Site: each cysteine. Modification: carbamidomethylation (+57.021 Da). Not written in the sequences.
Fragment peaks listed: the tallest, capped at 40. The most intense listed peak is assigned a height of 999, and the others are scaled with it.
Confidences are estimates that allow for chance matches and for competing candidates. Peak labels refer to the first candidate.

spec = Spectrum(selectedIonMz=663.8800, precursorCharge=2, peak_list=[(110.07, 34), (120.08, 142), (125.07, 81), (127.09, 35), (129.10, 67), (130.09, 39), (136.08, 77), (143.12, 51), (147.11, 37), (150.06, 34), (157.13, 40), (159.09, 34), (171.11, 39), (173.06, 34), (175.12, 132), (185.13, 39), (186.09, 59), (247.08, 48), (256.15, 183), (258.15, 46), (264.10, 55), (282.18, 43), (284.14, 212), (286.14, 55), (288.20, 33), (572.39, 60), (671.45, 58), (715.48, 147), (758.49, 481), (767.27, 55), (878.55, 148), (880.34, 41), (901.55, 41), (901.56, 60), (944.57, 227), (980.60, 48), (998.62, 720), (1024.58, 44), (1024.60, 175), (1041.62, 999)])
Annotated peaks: 1041.62 (y8), 758.49 (y6), 944.57 (y7), 284.14 (int. PW), 256.15 (int. PW-CO), 1024.60 (y8-NH3), 175.12 (y1), 572.39 (y4), 671.45 (y5), 286.14 (b3), 143.12 (int. GL-CO), 258.15 (a3), 171.11 (int. GL), 173.06 (b2), 159.09 (immonium W), 288.20 (y2)
Likeliest peptide: DGLPWSVK(carb)ILR (90%)
Modified residues: carbamylation on K8; Calculated mass: 1325.7456 Da; Precursor mass error: -0.1 ppm; Cleavages seen: 8 of 10; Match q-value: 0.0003

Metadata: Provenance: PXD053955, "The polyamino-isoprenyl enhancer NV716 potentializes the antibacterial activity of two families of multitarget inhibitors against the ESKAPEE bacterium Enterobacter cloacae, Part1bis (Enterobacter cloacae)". Species of origin: Enterobacter cloacae. The protease used was trypsin. Measured on Q Exactive Plus. Multiply charged fragments may be listed at their singly charged m/z, since the data were charge-deconvoluted.